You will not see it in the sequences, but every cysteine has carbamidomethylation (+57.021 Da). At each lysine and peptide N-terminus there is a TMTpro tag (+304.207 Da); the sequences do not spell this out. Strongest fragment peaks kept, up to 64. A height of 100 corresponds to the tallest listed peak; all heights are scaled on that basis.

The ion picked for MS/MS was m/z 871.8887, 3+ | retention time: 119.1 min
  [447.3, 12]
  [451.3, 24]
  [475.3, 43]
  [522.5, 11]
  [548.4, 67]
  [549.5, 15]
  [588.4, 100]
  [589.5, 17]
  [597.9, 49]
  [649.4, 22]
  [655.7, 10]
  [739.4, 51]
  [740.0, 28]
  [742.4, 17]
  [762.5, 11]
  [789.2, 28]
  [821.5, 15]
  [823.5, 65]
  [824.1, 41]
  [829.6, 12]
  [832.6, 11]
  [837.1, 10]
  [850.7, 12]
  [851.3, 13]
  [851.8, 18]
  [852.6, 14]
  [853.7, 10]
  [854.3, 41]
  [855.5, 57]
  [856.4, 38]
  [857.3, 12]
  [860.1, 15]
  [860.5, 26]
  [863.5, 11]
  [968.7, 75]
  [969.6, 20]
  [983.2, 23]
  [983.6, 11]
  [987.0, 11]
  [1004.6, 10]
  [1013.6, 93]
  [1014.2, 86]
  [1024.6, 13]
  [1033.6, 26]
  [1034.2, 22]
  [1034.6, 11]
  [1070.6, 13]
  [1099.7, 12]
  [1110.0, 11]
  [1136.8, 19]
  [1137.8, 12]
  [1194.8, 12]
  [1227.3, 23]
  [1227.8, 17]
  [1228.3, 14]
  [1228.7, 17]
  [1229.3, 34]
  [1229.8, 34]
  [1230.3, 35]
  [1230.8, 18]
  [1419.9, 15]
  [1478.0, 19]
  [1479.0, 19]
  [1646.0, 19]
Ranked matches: {"GLLPGLLPAPADKLTPK": "99%"}
Modified residues: only the fixed ones | Molecular formula: C104[13C]21H212N22[15N]6O30 | Monoisotopic mass: 2612.6451 Da | Precursor error: -0.3 ppm | Bonds covered: 11 of 16 | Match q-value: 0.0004 | Protein: Enhancer of mRNA-decapping protein 4 (EDC4, Q6P2E9) | Organism: Homo sapiens | Residues whose order the peaks leave open: G1-L2, P4-G5, P8-A9, P10-D12
Assigned peaks:
- a2, 447.3
- y1, 451.3
- b2, 475.3
- y2, 548.4
- y2 13C, 549.5
- b3, 588.4
- b3 13C, 589.5
- y5 2+, 597.9
- y3, 649.4
- y8 2+, 739.4
- b5, 742.4
- y4, 762.5
- y10 2+, 823.5
- b6, 855.5
- b6 13C, 856.4
- b7, 968.7
- b7 13C, 969.6
- b14 2+, 983.2
- y14-H2O 2+, 1004.6
- y14 2+, 1013.6
- b15-H2O 2+, 1024.6
- b15 2+, 1033.6
- y15 2+, 1070.6
- b9, 1136.8
- b9 13C, 1137.8
- y5, 1194.8
- b12, 1419.9
- y8, 1478.0
- y8 13C, 1479.0
- y10, 1646.0

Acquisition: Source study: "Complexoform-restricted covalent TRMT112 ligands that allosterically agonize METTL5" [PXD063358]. Species sampled: Homo sapiens. Recorded for this sample: strain: Ramos; material: cells; extract: streptavidin enrichment of probe-labelled proteins (protein-directed ABPP); method: TMT multiplex, MS3, Orbitrap; multiplexed conditions: DMSO or competitors FWG-1A, FWG-1B, FWG-2A, FWG-2B (50 µM, 3 h) followed by alkyne probes FWG-3A, FWG-3B, FWG-4A, FWG-4B (10 µM, 1 h); fraction: 01. The protease here was trypsin. Precursors were fragmented using CID. MS2 resolution: low (0.5 m/z tolerance).